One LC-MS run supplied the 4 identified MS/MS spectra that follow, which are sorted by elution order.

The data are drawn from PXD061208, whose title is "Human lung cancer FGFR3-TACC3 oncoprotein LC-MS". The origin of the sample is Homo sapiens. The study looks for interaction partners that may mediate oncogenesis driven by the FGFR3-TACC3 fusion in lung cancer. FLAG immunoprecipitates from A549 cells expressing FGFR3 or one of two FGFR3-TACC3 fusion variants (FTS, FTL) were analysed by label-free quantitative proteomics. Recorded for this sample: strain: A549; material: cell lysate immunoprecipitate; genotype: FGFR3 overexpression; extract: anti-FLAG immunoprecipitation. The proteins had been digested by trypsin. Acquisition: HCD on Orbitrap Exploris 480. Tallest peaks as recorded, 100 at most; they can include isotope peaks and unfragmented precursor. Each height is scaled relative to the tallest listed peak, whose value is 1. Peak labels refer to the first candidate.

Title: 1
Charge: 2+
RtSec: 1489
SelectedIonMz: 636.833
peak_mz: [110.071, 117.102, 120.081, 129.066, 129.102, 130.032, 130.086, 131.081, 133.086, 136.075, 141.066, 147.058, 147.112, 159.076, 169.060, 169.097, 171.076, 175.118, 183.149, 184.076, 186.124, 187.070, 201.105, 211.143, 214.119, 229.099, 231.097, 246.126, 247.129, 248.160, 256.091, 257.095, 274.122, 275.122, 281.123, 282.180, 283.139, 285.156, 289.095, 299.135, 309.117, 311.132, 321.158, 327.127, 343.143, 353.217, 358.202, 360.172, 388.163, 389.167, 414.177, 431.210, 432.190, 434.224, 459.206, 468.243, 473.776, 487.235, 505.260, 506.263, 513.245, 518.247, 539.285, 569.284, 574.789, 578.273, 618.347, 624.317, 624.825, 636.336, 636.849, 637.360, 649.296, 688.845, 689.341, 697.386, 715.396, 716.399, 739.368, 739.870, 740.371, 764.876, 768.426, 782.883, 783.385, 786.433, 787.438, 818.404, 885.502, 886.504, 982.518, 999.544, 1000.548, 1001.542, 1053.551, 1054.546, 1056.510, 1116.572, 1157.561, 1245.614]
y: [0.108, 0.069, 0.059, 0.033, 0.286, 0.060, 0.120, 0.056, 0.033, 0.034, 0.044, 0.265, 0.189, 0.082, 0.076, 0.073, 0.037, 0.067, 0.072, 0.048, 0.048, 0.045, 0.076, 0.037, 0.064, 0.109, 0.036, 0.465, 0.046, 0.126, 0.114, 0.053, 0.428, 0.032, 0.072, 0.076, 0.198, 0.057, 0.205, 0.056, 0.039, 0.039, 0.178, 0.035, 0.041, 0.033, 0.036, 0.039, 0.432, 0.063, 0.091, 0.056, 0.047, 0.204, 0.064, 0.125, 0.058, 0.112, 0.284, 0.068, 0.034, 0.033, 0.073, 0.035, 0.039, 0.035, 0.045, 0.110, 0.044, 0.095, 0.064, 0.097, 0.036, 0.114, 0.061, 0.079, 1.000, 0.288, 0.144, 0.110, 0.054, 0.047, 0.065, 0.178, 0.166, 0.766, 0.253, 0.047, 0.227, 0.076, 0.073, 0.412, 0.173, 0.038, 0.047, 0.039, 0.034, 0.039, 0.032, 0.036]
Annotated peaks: 147.112 is y(1) +K; 248.160 is y(2) +T; 434.224 is y(4) +GE; 505.260 is y(5) +A; 618.347 is y(6) +I; 715.396 is y(7) +P; 358.202 is y(7)^2+; 786.433 is y(8) +A; 885.502 is y(9) +V; 999.544 is y(10) +N; 274.122 is b(2) +VC[+71.0371]; 388.163 is b(3) +N; 487.235 is b(4) +V; 129.102 is y(1)-18; 130.086 is y(1)-17; 697.386 is y(7)-18; 768.426 is y(8)-18; 982.518 is y(10)-17; 246.126 is a(2); 360.172 is a(3); 129.066 is internal AG; 159.076 is internal GE-28; 169.060 is internal GE-18; 169.097 is internal AP; 183.149 is internal PI-28; 186.124 is internal NV-28; 187.070 is internal GE; 211.143 is internal PI; 214.119 is internal NV; 231.097 is internal ET; 282.180 is internal API; 285.156 is internal NVA; 289.095 is internal C[+71.0371]N; 353.217 is internal APIA; 468.243 is internal PIAGE; 247.129 is a(2) iso1; 275.122 is b(2) iso1; 389.167 is b(3) iso1; 506.263 is y(5) iso1; 716.399 is y(7) iso1; 787.438 is y(8) iso1; 886.504 is y(9) iso1; 1000.548 is y(10) iso1
Sequences that fit:
1) VC[+71.0371]NVAPIAGETK, 90%

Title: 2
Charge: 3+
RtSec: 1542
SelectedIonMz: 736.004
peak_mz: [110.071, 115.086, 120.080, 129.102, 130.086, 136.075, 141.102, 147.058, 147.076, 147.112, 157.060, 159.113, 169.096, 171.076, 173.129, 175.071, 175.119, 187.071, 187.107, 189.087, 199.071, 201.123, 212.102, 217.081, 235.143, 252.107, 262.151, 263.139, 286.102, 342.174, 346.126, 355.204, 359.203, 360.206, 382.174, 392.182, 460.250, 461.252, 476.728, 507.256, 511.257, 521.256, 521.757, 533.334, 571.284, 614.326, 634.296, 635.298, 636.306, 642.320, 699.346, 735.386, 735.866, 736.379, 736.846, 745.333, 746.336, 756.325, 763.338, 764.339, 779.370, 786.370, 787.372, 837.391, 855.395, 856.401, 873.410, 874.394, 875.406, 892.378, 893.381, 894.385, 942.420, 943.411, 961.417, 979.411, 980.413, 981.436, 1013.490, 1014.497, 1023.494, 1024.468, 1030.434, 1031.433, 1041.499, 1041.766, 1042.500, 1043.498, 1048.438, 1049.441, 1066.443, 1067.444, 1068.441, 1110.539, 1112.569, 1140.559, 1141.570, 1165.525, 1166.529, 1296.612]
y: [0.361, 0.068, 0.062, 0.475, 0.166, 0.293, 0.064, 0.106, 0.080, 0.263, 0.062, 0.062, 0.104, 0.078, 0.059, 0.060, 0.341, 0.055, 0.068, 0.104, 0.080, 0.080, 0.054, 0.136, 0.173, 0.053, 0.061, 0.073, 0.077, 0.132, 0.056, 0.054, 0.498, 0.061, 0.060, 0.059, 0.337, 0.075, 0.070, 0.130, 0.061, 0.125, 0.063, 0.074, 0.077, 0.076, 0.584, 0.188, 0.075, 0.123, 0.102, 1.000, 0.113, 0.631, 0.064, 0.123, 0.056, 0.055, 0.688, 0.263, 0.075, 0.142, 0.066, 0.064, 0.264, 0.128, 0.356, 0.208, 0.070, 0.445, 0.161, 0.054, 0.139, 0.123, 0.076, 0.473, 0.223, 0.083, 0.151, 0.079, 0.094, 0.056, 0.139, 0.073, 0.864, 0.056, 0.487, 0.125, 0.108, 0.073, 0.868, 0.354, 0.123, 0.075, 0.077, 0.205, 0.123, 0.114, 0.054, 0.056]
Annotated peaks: 175.119 is y(1) +R; 262.151 is y(2) +S; 359.203 is y(3) +P; 460.250 is y(4) +T; 634.296 is y(5) +C[+71.0371]; 763.338 is y(6) +E; 382.174 is y(6)^2+; 892.378 is y(7) +E; 979.411 is y(8) +S; 1066.443 is y(9) +S; 1165.525 is y(10) +V; 263.139 is b(2) +VY; 392.182 is b(3) +E; 642.320 is b(5) +LH; 699.346 is b(6) +G; 786.370 is b(7) +S; 873.410 is b(8) +S; 1041.499 is b(10) +PA; 521.256 is b(10)^2+; 1140.559 is b(11) +V; 342.174 is y(3)-17; 745.333 is y(6)-18; 1048.438 is y(9)-18; 855.395 is b(8)-18; 476.728 is b(9)-18^2+; 1023.494 is b(10)-18; 1296.612 is b(13)-18; 235.143 is a(2); 614.326 is a(5); 1112.569 is a(11); 141.102 is internal PA-28; 147.076 is internal SS-28; 157.060 is internal SS-18; 159.113 is internal VS-28; 169.096 is internal PA; 175.071 is internal SS; 187.107 is internal VS; 189.087 is internal SE-28; 199.071 is internal SE-18; 217.081 is internal SE; 346.126 is internal SEE; 110.071 is imm. H; 136.075 is imm. Y; 360.206 is y(3) iso1; 461.252 is y(4) iso1; 521.757 is b(10)^2+ iso1; 635.298 is y(5) iso1; 636.306 is y(5) iso2; 746.336 is y(6)-18 iso1; 764.339 is y(6) iso1; 787.372 is b(7) iso1; 856.401 is b(8)-18 iso1; 893.381 is y(7) iso1; 894.385 is y(7) iso2; 980.413 is y(8) iso1; 1042.500 is b(10) iso1; 1043.498 is b(10) iso2; 1049.441 is y(9)-18 iso1; 1067.444 is y(9) iso1; 1068.441 is y(9) iso2; 1141.570 is b(11) iso1; 1166.529 is y(10) iso1
Sequences that fit:
1) VYELHGSSPAVSSEEC[+71.0371]TPSR, 90%

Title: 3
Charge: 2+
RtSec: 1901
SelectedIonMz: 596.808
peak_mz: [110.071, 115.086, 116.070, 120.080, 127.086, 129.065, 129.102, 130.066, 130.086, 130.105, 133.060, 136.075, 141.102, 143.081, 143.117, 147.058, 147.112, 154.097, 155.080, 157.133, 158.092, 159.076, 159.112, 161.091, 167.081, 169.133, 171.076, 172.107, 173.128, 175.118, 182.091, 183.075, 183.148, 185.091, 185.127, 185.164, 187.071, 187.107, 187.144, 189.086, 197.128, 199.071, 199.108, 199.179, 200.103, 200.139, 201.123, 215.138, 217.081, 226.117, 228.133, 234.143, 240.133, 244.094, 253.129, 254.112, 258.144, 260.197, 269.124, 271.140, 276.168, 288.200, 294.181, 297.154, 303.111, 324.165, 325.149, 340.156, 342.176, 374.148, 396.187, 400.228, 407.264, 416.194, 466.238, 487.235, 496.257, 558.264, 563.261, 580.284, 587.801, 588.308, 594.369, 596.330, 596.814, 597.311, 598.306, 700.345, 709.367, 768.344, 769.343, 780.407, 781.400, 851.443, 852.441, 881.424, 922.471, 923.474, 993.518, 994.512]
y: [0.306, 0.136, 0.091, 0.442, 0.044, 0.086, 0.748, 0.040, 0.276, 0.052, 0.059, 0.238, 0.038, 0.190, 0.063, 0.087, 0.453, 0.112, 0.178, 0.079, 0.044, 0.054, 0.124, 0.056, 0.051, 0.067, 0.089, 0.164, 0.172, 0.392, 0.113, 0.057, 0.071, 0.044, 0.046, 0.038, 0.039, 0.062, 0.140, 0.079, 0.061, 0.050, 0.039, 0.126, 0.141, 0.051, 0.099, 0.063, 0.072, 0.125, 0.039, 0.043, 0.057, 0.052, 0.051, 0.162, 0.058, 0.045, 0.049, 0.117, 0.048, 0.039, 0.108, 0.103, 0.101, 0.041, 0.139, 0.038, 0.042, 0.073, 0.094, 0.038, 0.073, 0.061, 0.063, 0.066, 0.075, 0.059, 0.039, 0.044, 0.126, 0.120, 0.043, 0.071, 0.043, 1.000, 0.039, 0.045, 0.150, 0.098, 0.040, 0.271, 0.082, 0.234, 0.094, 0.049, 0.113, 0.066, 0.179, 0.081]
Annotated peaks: 147.112 is y(1) +K; 294.181 is y(2) +F; 407.264 is y(3) +L; 709.367 is y(5) +C[+71.0371]Q; 780.407 is y(6) +A; 851.443 is y(7) +A; 922.471 is y(8) +A; 993.518 is y(9) +A; 200.103 is b(2) +QA; 271.140 is b(3) +A; 342.176 is b(4) +A; 129.102 is y(1)-18; 130.086 is y(1)-17; 276.168 is y(2)-18; 182.091 is b(2)-18; 183.075 is b(2)-17; 253.129 is b(3)-18; 254.112 is b(3)-17; 324.165 is b(4)-18; 325.149 is b(4)-17; 396.187 is b(5)-17; 466.238 is b(6)-18; 768.344 is b(8)-18; 881.424 is b(9)-18; 172.107 is a(2); 587.801 is parent-18^2+; 596.814 is parent^2+; 374.148 is internal AC[+71.0371]Q; 416.194 is internal C[+71.0371]QL; 487.235 is internal AC[+71.0371]QL; 563.261 is internal C[+71.0371]QLF; 120.080 is imm. F; 130.105 is y(1)-18 iso1; 588.308 is parent-18^2+ iso1; 769.343 is b(8)-18 iso1; 852.441 is y(7) iso1; 923.474 is y(8) iso1; 994.512 is y(9) iso1
Sequences that fit:
1) QAAAAAC[+71.0371]QLFK, 90%

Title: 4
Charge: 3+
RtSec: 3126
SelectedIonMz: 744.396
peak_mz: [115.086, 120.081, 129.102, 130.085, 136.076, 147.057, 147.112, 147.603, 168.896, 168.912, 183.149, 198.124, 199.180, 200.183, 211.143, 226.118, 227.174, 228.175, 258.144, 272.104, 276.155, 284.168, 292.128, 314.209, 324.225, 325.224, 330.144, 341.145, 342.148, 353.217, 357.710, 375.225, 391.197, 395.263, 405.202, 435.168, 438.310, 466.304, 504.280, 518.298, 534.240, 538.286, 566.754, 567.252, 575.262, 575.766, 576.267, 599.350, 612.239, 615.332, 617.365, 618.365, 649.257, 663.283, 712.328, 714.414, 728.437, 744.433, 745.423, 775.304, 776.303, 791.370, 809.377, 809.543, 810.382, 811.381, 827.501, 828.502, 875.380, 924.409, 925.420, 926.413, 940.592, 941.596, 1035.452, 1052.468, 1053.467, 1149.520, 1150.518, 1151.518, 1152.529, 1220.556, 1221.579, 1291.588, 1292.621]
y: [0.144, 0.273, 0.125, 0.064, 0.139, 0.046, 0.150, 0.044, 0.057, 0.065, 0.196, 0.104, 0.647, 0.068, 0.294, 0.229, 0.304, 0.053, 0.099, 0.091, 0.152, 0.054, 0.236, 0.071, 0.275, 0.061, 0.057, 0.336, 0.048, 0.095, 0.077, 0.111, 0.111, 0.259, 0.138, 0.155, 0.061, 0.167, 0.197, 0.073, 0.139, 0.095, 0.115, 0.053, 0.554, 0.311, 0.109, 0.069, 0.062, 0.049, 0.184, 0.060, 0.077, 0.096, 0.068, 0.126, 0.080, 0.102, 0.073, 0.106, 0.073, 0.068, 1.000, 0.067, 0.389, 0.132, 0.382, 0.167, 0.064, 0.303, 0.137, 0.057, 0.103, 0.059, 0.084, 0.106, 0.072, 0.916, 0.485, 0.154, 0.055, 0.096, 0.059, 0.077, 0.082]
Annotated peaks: 147.112 is y(1) +K; 276.155 is y(2) +E; 375.225 is y(3) +V; 538.286 is y(4) +Y; 712.328 is y(5) +C[+71.0371]; 809.377 is y(6) +P; 405.202 is y(6)^2+; 924.409 is y(7) +D; 1052.468 is y(8) +Q; 1149.520 is y(9) +P; 575.262 is y(9)^2+; 1220.556 is y(10) +A; 1291.588 is y(11) +A; 227.174 is b(2) +LL; 314.209 is b(3) +S; 518.298 is b(5) +GF; 617.365 is b(6) +V; 714.414 is b(7) +P; 827.501 is b(8) +L; 940.592 is b(9) +L; 129.102 is y(1)-18; 130.085 is y(1)-17; 258.144 is y(2)-18; 791.370 is y(6)-18; 1035.452 is y(8)-17; 566.754 is y(9)-17^2+; 353.217 is b(4)-18; 599.350 is b(6)-18; 199.180 is a(2); 183.149 is internal PL-28; 198.124 is internal PQ-28; 211.143 is internal PL; 226.118 is internal PQ; 272.104 is internal PC[+71.0371]; 292.128 is internal SGF; 324.225 is internal PLL; 341.145 is internal PQD; 391.197 is internal SGFV; 395.263 is internal PLLA; 435.168 is internal PC[+71.0371]Y; 466.304 is internal PLLAA; 612.239 is internal PQDPC[+71.0371]; 775.304 is internal PQDPC[+71.0371]Y; 120.081 is imm. F; 136.076 is imm. Y; 200.183 is a(2) iso1; 342.148 is internal PQD iso1; 567.252 is y(9)-17^2+ iso1; 575.766 is y(9)^2+ iso1; 576.267 is y(9)^2+ iso2; 618.365 is b(6) iso1; 776.303 is internal PQDPC[+71.0371]Y iso1; 810.382 is y(6) iso1; 811.381 is y(6) iso2; 828.502 is b(8) iso1; 925.420 is y(7) iso1; 941.596 is b(9) iso1; 1053.467 is y(8) iso1; 1150.518 is y(9) iso1; 1151.518 is y(9) iso2; 1152.529 is y(9) iso3
Sequences that fit:
1) LLSGFVPLLAAPQDPC[+71.0371]YVEK, 90%